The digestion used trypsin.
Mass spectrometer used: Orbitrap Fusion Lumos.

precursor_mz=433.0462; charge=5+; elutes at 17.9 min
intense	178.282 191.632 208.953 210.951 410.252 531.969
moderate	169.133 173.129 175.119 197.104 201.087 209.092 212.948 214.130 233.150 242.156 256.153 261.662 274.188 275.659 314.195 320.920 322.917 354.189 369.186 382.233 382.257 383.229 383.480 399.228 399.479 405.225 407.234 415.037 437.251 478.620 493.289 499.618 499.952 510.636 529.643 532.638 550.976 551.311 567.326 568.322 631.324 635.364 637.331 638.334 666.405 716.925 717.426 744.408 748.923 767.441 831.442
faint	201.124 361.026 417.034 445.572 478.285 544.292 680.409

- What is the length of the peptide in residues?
  Length: 20 residues.

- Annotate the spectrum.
  407.234 is y3 | 544.292 is y4 | 631.324 is y5 | 744.408 is y6 | 831.442 is y7 | 748.923 is y13^2 | 499.618 is y13^3 | 531.969 is y14^3 | 550.976 is y15^3 | 214.130 is b2 | 410.252 is b4 | 256.153 is b5^2 | 568.322 is b6 | 567.326 is y5-CH4SO | 680.409 is y6-CH4SO | 767.441 is y7-CH4SO | 716.925 is y13-CH4SO^2 | 197.104 is b2-NH3 | 493.289 is b5-H2O | 275.659 is b6-H2O^2 | 382.257 is a4 | 635.364 is int(PGNRPL) | 499.952 is y13^3 M+1 | 717.426 is y13-CH4SO^2 M+1

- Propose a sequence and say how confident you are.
  1. GRPVTGPGNRPLKSLSHM(+15.99)LK (confidence 99%)

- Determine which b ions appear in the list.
  b2, b4, b5 and b6.

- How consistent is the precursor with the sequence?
  Referenced to the computed m/z of 433.0463, the error is -0.2 ppm.

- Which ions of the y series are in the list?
  y3, y4, y5, y6, y7, y13, y14 and y15.

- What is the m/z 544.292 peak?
  m/z 544.292 is labelled y4, which refers to the last 4 residues (HMLK), charge 1+.